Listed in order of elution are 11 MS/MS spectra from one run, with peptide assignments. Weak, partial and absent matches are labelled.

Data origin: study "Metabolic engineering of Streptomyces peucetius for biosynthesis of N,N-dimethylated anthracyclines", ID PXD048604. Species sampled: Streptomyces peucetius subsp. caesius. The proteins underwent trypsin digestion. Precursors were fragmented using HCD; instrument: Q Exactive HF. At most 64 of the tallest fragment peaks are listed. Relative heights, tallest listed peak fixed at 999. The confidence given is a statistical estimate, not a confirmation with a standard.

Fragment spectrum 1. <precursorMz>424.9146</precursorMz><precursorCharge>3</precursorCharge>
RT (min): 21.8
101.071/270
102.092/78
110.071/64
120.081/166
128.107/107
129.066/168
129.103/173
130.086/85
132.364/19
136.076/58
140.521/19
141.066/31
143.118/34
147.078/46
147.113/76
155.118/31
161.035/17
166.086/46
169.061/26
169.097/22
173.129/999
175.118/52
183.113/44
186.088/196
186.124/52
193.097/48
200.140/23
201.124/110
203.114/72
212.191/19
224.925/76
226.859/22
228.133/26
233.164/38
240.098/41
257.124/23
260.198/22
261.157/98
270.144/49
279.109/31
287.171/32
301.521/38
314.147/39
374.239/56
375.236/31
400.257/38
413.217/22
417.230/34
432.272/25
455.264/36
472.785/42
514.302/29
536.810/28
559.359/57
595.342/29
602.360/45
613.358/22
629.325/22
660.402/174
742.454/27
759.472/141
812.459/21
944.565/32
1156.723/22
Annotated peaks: {"147.113": "y1", "261.157": "y2", "374.239": "y3", "559.359": "y4", "660.402": "y5", "759.472": "y6", "944.565": "y8", "472.785": "y8(2+)", "536.810": "y10(2+)", "201.124": "b2", "129.103": "y1-18", "130.086": "y1-17", "742.454": "y6-17", "183.113": "b2-18", "173.129": "a2", "129.066": "int. GA", "186.088": "int. GQ", "200.140": "int. QV-28", "228.133": "int. QV", "257.124": "int. AGQ", "287.171": "int. TK(cam)", "314.147": "int. GAGQ", "400.257": "int. TK(cam)I", "514.302": "int. QVTK(cam)", "101.071": "Q immonium"}
Call: TVGAGQVTK(cam)INK
Posterior probability: 90%

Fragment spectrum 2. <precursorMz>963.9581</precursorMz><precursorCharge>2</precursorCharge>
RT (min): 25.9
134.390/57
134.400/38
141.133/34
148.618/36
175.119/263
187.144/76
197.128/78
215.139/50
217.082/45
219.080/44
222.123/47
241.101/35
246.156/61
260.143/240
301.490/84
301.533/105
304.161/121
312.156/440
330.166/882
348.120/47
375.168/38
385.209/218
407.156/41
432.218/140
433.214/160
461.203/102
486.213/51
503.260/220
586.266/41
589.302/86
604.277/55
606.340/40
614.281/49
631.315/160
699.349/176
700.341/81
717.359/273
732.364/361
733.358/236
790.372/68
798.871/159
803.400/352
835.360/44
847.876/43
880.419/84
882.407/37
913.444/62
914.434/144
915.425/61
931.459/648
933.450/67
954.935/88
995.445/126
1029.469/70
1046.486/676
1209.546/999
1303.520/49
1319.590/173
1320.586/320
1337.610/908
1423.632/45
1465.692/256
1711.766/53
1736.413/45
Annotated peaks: {"175.119": "y1", "304.161": "y2", "432.218": "y3", "503.260": "y4", "631.315": "y5", "732.364": "y6", "803.400": "y7", "931.459": "y8", "1046.486": "y9", "1209.546": "y10", "1337.610": "y11", "1465.692": "y12", "733.358": "y12(2+)", "798.871": "y13(2+)", "1711.766": "y14", "215.139": "b2", "330.166": "b3", "461.203": "b4", "589.302": "b5", "717.359": "b6", "880.419": "b7", "995.445": "b8", "1423.632": "b12", "614.281": "y5-17", "913.444": "y8-18", "914.434": "y8-17", "1029.469": "y9-17", "1319.590": "y11-18", "1320.586": "y11-17", "790.372": "y13-17(2+)", "847.876": "y14-17(2+)", "197.128": "b2-18", "312.156": "b3-18", "699.349": "b6-18", "700.341": "b6-17", "187.144": "a2", "433.214": "a4", "954.935": "p-17(2+)", "217.082": "int. TD", "260.143": "int. MK", "348.120": "int. TDM", "375.168": "int. DMK", "407.156": "int. QYD"}
Call: LTDMKQYDQATQAQER picked at isotope +1
Posterior probability: 99%

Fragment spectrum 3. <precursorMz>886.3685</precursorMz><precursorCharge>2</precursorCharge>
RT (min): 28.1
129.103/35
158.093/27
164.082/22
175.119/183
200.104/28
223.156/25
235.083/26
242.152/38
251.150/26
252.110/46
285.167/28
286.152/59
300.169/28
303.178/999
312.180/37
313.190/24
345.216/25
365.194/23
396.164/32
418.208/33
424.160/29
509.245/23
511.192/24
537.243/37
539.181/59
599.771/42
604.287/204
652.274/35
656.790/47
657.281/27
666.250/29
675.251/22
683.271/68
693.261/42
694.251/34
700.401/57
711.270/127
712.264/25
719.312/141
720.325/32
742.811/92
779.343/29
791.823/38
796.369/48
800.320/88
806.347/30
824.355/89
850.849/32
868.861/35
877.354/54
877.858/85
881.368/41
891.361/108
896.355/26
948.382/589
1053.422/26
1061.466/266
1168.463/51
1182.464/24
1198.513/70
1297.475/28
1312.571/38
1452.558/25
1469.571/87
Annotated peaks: {"175.119": "y1", "303.178": "y2", "418.208": "y3", "604.287": "y4", "719.312": "y5", "891.361": "y7", "948.382": "y8", "1061.466": "y9", "1198.513": "y10", "599.771": "y10(2+)", "1312.571": "y11", "656.790": "y11(2+)", "742.811": "y13(2+)", "800.320": "y14(2+)", "850.849": "y15(2+)", "711.270": "b7", "824.355": "b8", "881.368": "b9", "1053.422": "b11", "1168.463": "b12", "1469.571": "b14", "158.093": "y1-17", "285.167": "y2-18", "286.152": "y2-17", "791.823": "y14-17(2+)", "693.261": "b7-18", "694.251": "b7-17", "806.347": "b8-18", "683.271": "a7", "877.354": "p-18(2+)", "877.858": "p-17(2+)", "223.156": "int. HL-28", "251.150": "int. HL", "252.110": "int. NH", "365.194": "int. NHL", "424.160": "int. GDNH"}
Call: ATN(deam)GDNHLGGDDWDQR
Posterior probability: 99%

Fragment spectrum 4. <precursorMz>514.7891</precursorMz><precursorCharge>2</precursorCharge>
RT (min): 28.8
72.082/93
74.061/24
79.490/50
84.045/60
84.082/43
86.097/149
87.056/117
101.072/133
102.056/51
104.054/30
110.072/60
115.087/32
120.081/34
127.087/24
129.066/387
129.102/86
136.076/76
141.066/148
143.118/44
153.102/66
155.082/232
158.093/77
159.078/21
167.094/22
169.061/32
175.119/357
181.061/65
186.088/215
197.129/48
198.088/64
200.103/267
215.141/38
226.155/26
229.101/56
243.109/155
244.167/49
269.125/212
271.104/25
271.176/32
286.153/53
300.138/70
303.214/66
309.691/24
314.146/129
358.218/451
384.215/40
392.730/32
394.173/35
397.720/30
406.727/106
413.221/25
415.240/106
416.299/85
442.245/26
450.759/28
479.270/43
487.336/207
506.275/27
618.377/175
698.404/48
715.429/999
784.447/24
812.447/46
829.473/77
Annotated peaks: {"175.119": "y1", "303.214": "y2", "416.299": "y3", "487.336": "y4", "618.377": "y5", "309.691": "y5(2+)", "715.429": "y6", "358.218": "y6(2+)", "829.473": "y7", "415.240": "y7(2+)", "450.759": "y8(2+)", "479.270": "y9(2+)", "129.066": "b2", "200.103": "b3", "314.146": "b4", "158.093": "y1-17", "698.404": "y6-17", "812.447": "y7-17", "406.727": "y7-17(2+)", "442.245": "y8-17(2+)", "394.173": "b5-17", "101.072": "a2", "286.153": "a4", "506.275": "p-17(2+)", "186.088": "int. AN", "229.101": "int. PM", "243.109": "int. GAN", "300.138": "int. PMA", "413.221": "int. PMAL", "84.082": "K-17 immonium", "86.097": "L/I immonium", "87.056": "N immonium", "104.054": "M immonium"}
Call: AGANPMALKR
Posterior probability: 99%

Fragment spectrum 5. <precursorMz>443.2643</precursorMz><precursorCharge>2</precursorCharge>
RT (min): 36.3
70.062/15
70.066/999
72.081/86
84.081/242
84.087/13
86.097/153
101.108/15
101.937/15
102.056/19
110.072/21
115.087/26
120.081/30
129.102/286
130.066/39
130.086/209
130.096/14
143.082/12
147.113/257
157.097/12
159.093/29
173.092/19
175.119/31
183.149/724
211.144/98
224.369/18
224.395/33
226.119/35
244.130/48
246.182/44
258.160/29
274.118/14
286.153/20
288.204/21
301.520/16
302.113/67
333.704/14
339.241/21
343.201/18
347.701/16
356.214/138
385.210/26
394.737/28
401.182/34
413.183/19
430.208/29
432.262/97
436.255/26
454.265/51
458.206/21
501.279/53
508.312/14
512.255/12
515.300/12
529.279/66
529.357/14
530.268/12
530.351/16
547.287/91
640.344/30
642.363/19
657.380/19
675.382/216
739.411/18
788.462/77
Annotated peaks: {"147.113": "y1", "246.182": "y2", "432.262": "y3", "547.287": "y4", "675.382": "y5", "788.462": "y6", "394.737": "y6(2+)", "211.144": "b2", "339.241": "b3", "454.265": "b4", "640.344": "b5", "739.411": "b6", "129.102": "y1-18", "130.086": "y1-17", "529.279": "y4-18", "530.268": "y4-17", "657.380": "y5-18", "436.255": "b4-18", "183.149": "a2", "244.130": "int. KD", "258.160": "int. WV-28", "274.118": "int. DW-28", "286.153": "int. WV", "302.113": "int. DW", "401.182": "int. DWV", "430.208": "int. KDW", "70.066": "P immonium", "72.081": "V immonium", "84.081": "K-17 immonium", "86.097": "L/I immonium", "101.108": "K immonium", "159.093": "W immonium"}
Call: PIKDWVK
Posterior probability: 99%

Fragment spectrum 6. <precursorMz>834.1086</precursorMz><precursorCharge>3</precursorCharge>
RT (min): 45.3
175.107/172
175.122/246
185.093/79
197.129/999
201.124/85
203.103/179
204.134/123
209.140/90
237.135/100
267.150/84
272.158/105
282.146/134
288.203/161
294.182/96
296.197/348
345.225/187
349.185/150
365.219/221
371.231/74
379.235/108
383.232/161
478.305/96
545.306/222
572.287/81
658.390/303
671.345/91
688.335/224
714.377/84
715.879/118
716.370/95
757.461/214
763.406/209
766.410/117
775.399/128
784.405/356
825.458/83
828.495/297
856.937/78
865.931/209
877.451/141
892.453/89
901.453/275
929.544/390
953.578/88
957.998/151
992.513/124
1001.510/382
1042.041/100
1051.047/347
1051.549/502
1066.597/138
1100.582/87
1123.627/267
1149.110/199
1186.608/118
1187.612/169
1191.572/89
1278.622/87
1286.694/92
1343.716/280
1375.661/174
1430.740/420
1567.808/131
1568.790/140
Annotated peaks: {"175.122": "y1", "345.225": "y3", "545.306": "y5", "658.390": "y6", "757.461": "y7", "379.235": "y7(2+)", "828.495": "y8", "929.544": "y9", "1066.597": "y10", "1123.627": "y11", "1286.694": "y12", "1343.716": "y13", "1430.740": "y14", "715.879": "y14(2+)", "1567.808": "y15", "784.405": "y15(2+)", "865.931": "y16(2+)", "901.453": "y17(2+)", "957.998": "y18(2+)", "1001.510": "y19(2+)", "1051.047": "y20(2+)", "1100.582": "y21(2+)", "1149.110": "y22(2+)", "766.410": "y22(3+)", "203.103": "b2", "775.399": "y15-18(2+)", "856.937": "y16-18(2+)", "892.453": "y17-18(2+)", "992.513": "y19-18(2+)", "1042.041": "y20-18(2+)", "185.093": "b2-18", "282.146": "b3-18", "1051.549": "b10-18", "175.107": "a2", "272.158": "a3", "197.129": "int. PV", "201.124": "int. SI", "296.197": "int. PVV", "371.231": "int. VSIA", "383.232": "int. PVVS"}
Call: TTPVVSIAYHSGYGHTAVIAEAVR picked at isotope +1
Posterior probability: 99%

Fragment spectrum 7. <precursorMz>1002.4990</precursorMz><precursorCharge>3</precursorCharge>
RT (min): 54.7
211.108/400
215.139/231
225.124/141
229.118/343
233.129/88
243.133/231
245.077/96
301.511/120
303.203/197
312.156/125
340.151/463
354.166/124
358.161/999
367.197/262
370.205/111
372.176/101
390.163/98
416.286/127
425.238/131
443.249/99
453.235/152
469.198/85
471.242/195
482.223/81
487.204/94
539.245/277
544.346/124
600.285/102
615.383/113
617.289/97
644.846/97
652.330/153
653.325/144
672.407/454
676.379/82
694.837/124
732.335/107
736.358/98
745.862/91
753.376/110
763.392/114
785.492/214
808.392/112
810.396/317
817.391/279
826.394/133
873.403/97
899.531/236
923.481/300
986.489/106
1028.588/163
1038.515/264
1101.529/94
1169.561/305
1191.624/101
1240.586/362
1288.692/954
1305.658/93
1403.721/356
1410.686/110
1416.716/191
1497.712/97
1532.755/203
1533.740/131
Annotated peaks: {"367.197": "y3", "482.223": "y4", "539.245": "y5", "652.330": "y6", "753.376": "y7", "810.396": "y8", "923.481": "y9", "1038.515": "y10", "1169.561": "y11", "1240.586": "y12", "1410.686": "y14", "1497.712": "y15", "676.379": "b7", "1305.658": "b12", "653.325": "b12(2+)", "826.394": "b16(2+)", "736.358": "y7-17", "453.235": "y9-18(2+)", "694.837": "b13-18(2+)", "817.391": "b16-18(2+)", "372.176": "int. HPH"}
Call: AVLGPTHPHTYMTTSGLAMDLGTLGDYGK picked at isotope +1
Posterior probability: 90%

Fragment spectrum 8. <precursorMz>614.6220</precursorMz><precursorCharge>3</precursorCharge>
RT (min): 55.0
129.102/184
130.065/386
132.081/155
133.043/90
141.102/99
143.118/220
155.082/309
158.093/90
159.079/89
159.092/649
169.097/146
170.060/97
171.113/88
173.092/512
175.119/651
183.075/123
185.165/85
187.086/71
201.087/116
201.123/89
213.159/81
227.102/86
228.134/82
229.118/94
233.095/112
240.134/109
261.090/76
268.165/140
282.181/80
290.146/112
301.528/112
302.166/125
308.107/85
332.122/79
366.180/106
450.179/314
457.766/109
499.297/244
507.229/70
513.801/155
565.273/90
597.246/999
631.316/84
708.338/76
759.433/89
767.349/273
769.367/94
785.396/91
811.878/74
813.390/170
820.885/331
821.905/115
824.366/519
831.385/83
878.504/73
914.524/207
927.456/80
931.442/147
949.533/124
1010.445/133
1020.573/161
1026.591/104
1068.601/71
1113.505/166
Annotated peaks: {"175.119": "y1", "290.146": "y2", "450.179": "y3", "597.246": "y4", "767.349": "y6", "824.366": "y7", "1010.445": "y8", "820.885": "y13(2+)", "201.087": "b2", "158.093": "y1-17", "811.878": "y13-18(2+)", "183.075": "b2-18", "565.273": "b5-18", "813.390": "b7-18", "1113.505": "b10-18", "173.092": "a2", "141.102": "int. AP-28", "143.118": "int. GI-28", "169.097": "int. AP", "171.113": "int. GI", "227.102": "int. PE", "228.134": "int. GGI", "308.107": "int. FC(cam)", "631.316": "int. PERFT", "133.043": "C(cam) immonium", "159.092": "W immonium"}
Call: EAPERFTWGGIFC(cam)DR picked at isotope +1
Posterior probability: 99%

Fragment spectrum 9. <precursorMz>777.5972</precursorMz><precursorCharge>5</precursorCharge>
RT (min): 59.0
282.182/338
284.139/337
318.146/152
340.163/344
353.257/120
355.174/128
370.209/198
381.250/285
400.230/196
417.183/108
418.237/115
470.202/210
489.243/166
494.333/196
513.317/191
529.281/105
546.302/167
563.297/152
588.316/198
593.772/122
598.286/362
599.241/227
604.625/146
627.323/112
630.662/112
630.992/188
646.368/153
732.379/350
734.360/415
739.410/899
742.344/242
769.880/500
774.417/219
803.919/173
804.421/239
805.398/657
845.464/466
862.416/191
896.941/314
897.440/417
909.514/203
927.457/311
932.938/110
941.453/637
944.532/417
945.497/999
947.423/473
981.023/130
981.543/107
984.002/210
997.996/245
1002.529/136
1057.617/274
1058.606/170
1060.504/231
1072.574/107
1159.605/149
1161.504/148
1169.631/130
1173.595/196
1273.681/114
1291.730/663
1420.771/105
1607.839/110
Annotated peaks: {"418.237": "y4", "546.302": "y5", "732.379": "y6", "845.464": "y7", "944.532": "y8", "1057.617": "y9", "1291.730": "y11", "646.368": "y11(2+)", "1420.771": "y12", "803.919": "y14(2+)", "945.497": "y16(2+)", "630.662": "y16(3+)", "1173.595": "y21(2+)", "627.323": "b6", "742.344": "b7", "593.772": "b11(2+)", "734.360": "b14(2+)", "769.880": "b15(2+)", "805.398": "b16(2+)", "862.416": "b17(2+)", "941.453": "b19(2+)", "997.996": "b20(2+)", "400.230": "y4-18", "932.938": "b19-17(2+)", "282.182": "int. PLA", "284.139": "int. PW", "355.174": "int. PWA", "470.202": "int. PWAD", "630.992": "y16(3+)+i", "804.421": "y14(2+)+i"}
Call: (cam)-RAAEAADC(cam)AGRPLAAANSALPWADEPHLVLWQAATR
Posterior probability: 45%
Runners-up: RAAE(cam)AADC(cam)AGRPLAAANSALPWADEPHLVLWQAATR - 10%; something else - 45%

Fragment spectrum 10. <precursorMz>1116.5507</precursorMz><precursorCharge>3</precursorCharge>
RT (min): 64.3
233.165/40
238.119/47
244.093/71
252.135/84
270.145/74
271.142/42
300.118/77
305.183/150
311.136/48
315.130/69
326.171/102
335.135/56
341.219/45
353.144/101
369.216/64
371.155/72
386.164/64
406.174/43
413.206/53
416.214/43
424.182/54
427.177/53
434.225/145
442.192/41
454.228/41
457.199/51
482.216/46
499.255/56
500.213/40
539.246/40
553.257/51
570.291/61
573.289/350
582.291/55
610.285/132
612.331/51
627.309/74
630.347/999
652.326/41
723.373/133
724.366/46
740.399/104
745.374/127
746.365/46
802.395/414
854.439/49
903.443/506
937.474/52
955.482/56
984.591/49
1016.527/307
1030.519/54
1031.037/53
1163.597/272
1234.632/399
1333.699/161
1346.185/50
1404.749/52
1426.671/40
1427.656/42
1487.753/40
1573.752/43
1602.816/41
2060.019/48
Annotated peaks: {"305.183": "y3", "434.225": "y4", "630.347": "y6", "745.374": "y7", "802.395": "y8", "903.443": "y9", "1016.527": "y10", "1163.597": "y11", "1234.632": "y12", "1333.699": "y13", "1404.749": "y14", "499.255": "b5", "570.291": "b6", "627.309": "b7", "740.399": "b8", "854.439": "b9", "955.482": "b10", "1426.671": "b14", "1573.752": "b15", "416.214": "y4-18", "612.331": "y6-18", "553.257": "b6-17", "610.285": "b7-17", "723.373": "b8-17", "937.474": "b10-18", "244.093": "int. NE", "252.135": "int. PTA-18", "270.145": "int. PTA", "315.130": "int. ANE", "326.171": "int. PVE", "369.216": "int. PTAV", "371.155": "int. N(deam)GPT", "413.206": "int. PVES"}
Call: IAANEAGINTLDDQFN(deam)GPTAVAFITGDPVESAK
Posterior probability: 85%
Runners-up: something else - 15%

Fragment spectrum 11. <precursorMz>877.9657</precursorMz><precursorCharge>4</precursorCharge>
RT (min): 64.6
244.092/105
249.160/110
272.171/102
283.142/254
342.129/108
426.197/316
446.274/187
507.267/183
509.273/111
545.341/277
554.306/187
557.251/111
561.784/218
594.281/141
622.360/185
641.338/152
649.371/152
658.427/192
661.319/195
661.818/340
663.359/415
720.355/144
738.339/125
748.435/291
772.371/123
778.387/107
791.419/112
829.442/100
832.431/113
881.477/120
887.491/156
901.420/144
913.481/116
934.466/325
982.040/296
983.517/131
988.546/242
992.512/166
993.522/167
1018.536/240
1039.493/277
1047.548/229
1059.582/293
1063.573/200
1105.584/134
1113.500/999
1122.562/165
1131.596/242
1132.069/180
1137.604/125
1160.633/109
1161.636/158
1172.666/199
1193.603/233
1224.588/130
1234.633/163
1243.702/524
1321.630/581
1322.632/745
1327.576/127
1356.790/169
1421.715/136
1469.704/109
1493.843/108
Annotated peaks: {"446.274": "y4", "545.341": "y5", "658.427": "y6", "887.491": "y8", "988.546": "y9", "1059.582": "y10", "1172.666": "y11", "1243.702": "y12", "622.360": "y12(2+)", "1356.790": "y13", "1493.843": "y14", "982.040": "y20(2+)", "1063.573": "y21(2+)", "829.442": "b7", "992.512": "b8", "1105.584": "b9", "1234.633": "b10", "934.466": "b17-18(2+)", "993.522": "b8+i"}
Call: KKSQIDEYLEFYGGAGVQHIALATNDIVATVR picked at isotope +2
Posterior probability: 99%